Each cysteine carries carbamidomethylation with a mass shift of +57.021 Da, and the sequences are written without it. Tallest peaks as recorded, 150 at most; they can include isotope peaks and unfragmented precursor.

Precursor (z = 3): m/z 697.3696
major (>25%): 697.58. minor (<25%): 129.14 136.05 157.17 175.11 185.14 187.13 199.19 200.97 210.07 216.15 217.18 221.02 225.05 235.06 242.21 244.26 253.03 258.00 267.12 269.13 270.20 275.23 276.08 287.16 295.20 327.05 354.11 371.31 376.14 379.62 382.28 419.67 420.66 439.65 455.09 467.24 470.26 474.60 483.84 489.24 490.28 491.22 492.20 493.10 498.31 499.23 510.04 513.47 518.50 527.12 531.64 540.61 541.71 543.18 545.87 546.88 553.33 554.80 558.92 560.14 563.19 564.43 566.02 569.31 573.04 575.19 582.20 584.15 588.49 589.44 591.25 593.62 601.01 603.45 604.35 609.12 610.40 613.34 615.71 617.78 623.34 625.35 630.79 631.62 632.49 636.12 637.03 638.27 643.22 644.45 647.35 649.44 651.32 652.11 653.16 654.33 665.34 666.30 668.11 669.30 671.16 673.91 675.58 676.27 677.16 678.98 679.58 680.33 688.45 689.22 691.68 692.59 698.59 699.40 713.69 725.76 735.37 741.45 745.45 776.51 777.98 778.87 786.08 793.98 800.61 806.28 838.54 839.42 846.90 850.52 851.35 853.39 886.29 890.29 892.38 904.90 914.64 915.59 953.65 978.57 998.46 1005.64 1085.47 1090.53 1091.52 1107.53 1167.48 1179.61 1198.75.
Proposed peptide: ALVDHEKVISCPHLGASTR
Certainty: 99%
Mods: only the fixed ones
Chemical formula: C89H148N28O28S
Matched intensity: 17%
Cleavages seen: 13 of 18
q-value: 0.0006
Precursor neutral mass: 2089.087 Da
Annotation: y5 at 491.22, y6 at 604.35, p-H2O^3 at 691.68, y8 at 838.54, y17^3 at 636.12, b2 at 185.14, y13^2 at 713.69, b6 at 665.34, y14^2 at 777.98, b12^2 at 675.58, y17^2 at 953.65, b14^2 at 800.61, y10 at 1085.47, y2 at 276.08, y1 at 175.11, b6+i at 666.30, y7 at 741.45, y5+i at 492.20, b6-H2O at 647.35, y12^2 at 649.44, y15^2 at 846.90, b9 at 1005.64, y8+i at 839.42, y9 at 998.46

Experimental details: This one is from Sus scrofa domesticus. Experimental condition: strain: Duroc; material: seminal plasma extracellular vesicles; method: nano-LC C18, Orbitrap Fusion Lumos, positive mode, data-dependent acquisition. Digestion: trypsin. The spectra were recorded with HCD fragmentation. Expect fragment mass errors of up to 0.5 m/z.